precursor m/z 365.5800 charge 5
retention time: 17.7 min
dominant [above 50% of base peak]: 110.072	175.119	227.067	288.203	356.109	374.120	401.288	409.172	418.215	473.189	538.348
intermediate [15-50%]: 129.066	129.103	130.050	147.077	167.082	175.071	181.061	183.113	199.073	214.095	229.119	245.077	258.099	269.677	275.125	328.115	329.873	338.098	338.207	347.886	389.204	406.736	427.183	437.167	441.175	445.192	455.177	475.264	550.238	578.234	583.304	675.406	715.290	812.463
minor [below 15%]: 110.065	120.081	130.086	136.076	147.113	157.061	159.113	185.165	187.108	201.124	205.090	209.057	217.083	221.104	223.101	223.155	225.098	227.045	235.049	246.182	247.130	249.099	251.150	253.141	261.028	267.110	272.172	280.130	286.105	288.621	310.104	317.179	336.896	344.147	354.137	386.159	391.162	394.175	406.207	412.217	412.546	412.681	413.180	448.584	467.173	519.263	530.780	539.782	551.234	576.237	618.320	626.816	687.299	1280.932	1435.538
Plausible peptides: {"EDEVVSSEHHHHILR": "99%"}
Precursor error: -4.1 ppm | Backbone bonds with an ion: 13 of 14 | Protein: Sarcoplasmic reticulum histidine-rich calcium-binding protein (HRC, P23327) | Observed mass: 1822.864 Da | Stretches of unproven order: E1-D2
Fragment matches:
175.119,y1
288.203,y2
401.288,y3
538.348,y4
269.677,y4^2
675.406,y5
338.207,y5^2
812.463,y6
406.736,y6^2
475.264,y7^2
317.179,y7^3
539.782,y8^2
583.304,y9^2
389.204,y9^3
626.816,y10^2
418.215,y10^3
245.077,b2
374.120,b3
473.189,b4
530.780,y8-H2O^2
227.067,b2-H2O
356.109,b3-H2O
455.177,b4-H2O
217.083,a2
445.192,a4
147.077,internal SS-CO
157.061,internal SS-H2O
159.113,internal VS-CO
175.071,internal SS
187.108,internal VS
201.124,internal EV-CO
223.155,internal HI-CO
229.119,internal EV
247.130,internal HH-CO
249.099,internal EH-H2O
251.150,internal HI
267.110,internal EH
275.125,internal HH
344.147,internal DEV
441.175,internal SSEH
110.072,imm(H)

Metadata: Biological source: Homo sapiens. The technique used to fragment the peptides was HCD.